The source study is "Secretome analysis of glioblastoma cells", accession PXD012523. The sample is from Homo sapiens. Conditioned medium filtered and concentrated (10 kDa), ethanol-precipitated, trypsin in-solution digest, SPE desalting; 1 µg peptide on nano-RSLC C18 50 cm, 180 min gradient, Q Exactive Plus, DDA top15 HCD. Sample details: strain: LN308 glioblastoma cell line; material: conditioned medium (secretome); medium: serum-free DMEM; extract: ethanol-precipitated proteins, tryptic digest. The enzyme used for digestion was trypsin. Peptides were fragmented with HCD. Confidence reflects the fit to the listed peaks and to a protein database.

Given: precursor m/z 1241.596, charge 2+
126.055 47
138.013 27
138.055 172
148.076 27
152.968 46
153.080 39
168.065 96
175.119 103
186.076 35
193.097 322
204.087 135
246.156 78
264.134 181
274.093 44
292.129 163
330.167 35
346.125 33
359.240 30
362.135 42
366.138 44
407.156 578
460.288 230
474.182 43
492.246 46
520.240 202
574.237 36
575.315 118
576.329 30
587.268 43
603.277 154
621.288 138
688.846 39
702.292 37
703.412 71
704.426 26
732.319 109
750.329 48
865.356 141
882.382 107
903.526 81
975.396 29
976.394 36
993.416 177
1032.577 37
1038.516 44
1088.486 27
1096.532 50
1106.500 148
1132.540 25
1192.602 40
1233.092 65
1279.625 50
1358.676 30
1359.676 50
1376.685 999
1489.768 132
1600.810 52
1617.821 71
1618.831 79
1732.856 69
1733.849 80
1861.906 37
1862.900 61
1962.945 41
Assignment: [Carbamidomethyl]-YADLTEDQLPSC[Carbamidomethyl]ESLKDTIAR
Estimated probability: 0.70
Measured neutral mass: 2481.177 Da
Peak annotations: 175.12 = y1 | 193.10 = a1 | 246.16 = y2 | 264.13 = a2 | 292.13 = b2 | 330.17 = internal-DLT | 346.13 = internal-TED | 359.24 = y3 | 407.16 = b3 | 460.29 = y4 | 474.18 = internal-TEDQ | 492.25 = a4 | 520.24 = b4 | 575.32 = y5 | 603.28 = b5-18 | 621.29 = b5 | 688.85 = y12(2+) | 703.41 = y6 | 732.32 = b6-18 | 750.33 = b6 | 865.36 = b7 | 903.53 = y8 | 975.40 = b8-18 | 976.39 = b8-17 | 993.42 = b8 | 1032.58 = y9 | 1038.52 = y18(2+) | 1088.49 = b9-18 | 1106.50 = b9 | 1192.60 = y10 | 1279.63 = y11 | 1358.68 = y12-18 | 1359.68 = y12-18 iso1 | 1376.69 = y12 | 1489.77 = y13 | 1600.81 = y14-17 | 1617.82 = y14 | 1618.83 = y14 iso1 | 1732.86 = y15 | 1733.85 = y15 iso1 | 1861.91 = y16 | 1862.90 = y16 iso1 | 1962.95 = y17